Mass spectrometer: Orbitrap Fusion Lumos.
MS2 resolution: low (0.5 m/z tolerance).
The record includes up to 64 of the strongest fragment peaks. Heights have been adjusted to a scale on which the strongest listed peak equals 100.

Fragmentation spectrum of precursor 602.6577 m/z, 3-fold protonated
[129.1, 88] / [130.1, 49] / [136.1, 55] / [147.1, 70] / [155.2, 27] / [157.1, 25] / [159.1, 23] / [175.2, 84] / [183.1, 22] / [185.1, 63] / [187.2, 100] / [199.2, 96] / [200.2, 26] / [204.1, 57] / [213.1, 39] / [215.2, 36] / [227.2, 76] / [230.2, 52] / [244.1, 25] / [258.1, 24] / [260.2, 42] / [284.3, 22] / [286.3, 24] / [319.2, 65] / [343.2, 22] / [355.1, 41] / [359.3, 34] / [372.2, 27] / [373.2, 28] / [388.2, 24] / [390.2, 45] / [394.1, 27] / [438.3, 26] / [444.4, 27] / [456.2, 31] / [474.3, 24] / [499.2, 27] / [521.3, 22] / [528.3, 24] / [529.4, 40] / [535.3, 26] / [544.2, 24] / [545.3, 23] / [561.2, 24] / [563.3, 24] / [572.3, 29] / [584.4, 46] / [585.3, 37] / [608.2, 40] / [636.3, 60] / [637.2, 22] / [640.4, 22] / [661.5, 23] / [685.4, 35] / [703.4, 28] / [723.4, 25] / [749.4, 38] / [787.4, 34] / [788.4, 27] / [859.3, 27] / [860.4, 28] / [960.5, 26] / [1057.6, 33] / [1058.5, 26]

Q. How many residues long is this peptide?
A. The peptide has 15 residues.

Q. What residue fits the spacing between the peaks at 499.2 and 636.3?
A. The spacing of 137.1 matches histidine (H), whose residue mass is 137.1.

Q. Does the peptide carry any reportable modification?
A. Yes. Modification list: oxidation on M3.

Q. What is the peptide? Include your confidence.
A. TLM[Oxidation]HHIPEQTTQLLK
Conf.: high, 99%

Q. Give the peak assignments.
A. 147.1 -> y1; 260.2 -> y2; 373.2 -> y3; 703.4 -> y6; 960.5 -> y8; 1057.6 -> y9; 529.4 -> y9^2; 723.4 -> y12^2; 215.2 -> b2; 499.2 -> b4; 636.3 -> b5; 749.4 -> b6; 129.1 -> y1-H2O; 187.2 -> a2 or y3^2; 637.2 -> b5 13C; 1058.5 -> y9 13C

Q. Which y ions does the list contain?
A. y1, y2, y3, y6, y8, y9 and y12.

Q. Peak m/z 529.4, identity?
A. The peak at m/z 529.4 is y9^2: the last 9 residues (PEQTTQLLK), charge 2+.

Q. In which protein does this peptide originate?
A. Vacuolar protein sorting-associated protein 11 homolog (Vps11, Q91W86), residues 551 to 565.